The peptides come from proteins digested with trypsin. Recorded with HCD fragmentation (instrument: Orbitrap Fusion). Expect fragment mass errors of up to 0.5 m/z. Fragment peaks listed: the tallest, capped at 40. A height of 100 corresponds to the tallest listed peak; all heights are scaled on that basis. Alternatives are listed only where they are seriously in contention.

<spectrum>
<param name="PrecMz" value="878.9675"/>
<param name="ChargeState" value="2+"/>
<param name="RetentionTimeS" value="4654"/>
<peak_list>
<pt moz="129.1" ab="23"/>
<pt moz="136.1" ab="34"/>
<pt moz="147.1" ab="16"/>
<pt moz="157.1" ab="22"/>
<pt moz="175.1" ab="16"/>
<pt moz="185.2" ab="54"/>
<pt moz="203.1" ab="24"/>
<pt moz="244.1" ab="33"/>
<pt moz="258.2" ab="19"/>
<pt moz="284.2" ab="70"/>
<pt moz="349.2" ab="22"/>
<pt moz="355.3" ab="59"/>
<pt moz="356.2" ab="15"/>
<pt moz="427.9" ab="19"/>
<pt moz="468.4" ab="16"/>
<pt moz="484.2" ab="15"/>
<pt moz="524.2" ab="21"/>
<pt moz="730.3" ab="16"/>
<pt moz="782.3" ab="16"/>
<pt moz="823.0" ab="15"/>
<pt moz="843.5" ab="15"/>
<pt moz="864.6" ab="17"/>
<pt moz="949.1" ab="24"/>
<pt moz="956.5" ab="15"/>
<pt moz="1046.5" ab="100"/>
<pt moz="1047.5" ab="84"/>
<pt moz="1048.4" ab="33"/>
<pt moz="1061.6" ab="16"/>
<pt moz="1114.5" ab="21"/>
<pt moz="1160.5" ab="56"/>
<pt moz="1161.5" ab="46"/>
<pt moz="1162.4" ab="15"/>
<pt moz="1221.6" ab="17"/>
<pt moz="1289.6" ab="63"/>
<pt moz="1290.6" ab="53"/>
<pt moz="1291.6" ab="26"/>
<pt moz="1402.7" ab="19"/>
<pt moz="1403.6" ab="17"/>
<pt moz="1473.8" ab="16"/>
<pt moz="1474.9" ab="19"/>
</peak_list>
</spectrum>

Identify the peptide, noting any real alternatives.
* AIVAIENPADVCVISSR, probability 99%

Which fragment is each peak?
157.1	a2 or y1-H2O
175.1	y1
185.2	b2
244.1	y2-H2O
284.2	b3
349.2	y3
355.3	b4
356.2	b4+i
468.4	b5
843.5	y16²⁺
1046.5	y10
1047.5	y10+i
1160.5	y11
1161.5	y11+i
1289.6	y12
1290.6	y12+i
1402.7	y13
1403.6	y13+i
1473.8	y14

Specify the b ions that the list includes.
b2, b3, b4 and b5.

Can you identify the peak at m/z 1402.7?
Peak at m/z 1402.7, assigned y13: the last 13 residues (IENPADVCVISSR), charge 1+.

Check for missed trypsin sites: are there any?
None were missed.